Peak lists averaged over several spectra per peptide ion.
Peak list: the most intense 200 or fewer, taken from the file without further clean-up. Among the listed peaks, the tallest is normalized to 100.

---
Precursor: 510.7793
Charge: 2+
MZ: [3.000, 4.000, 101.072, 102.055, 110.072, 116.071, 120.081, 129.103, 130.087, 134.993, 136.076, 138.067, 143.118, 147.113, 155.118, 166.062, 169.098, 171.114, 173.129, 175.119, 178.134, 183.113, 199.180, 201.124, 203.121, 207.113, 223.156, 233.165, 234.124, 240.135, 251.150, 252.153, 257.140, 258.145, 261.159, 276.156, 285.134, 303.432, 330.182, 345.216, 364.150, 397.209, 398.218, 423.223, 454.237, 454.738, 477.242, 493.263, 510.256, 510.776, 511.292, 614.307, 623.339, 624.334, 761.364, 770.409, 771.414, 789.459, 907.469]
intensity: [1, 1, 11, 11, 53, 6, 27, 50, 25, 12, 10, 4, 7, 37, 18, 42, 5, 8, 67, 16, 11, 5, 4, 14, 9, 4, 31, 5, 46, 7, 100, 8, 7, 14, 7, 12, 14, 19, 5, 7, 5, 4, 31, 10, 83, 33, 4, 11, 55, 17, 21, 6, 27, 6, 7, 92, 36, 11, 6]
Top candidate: LHFISFEK
Certainty: firm, 99%
Other contenders: nothing close
Chemical formula: C50H73N11O12 | Intensity explained: 70% | From protein: tRNA 5-methylaminomethyl-2-thiouridine biosynthesis bifunctional protein MnmC (mnmC, P77182) | Location: 95-102 | Order not fixed by the main ion series: I4-S5
Interpreted peaks: y1 (147.113); y2 (276.156); y3 (423.223); y5 (623.339); y6 (770.409); y7 (907.469); y7++ (454.237); b2 (251.150); b3 (398.218); y1-H2O (129.103); y1-NH3 (130.087); y2-H2O (258.145); a2 (223.156); p++ (510.776); IS-CO internal (173.129); IS-H2O internal (183.113); IS internal (201.124); FI-CO internal (233.165); HF-CO internal (257.140); FI internal (261.159); HF internal (285.134); SFE internal (364.150); ISFE internal (477.242); imm(E) (102.055); imm(H) (110.072); imm(F) (120.081); b2 M+1 (252.153); y7++ M+1 (454.738); y5 M+1 (624.334); y6 M+1 (771.414)

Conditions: The sample material stems from Escherichia coli. Fragment ions were generated by HCD.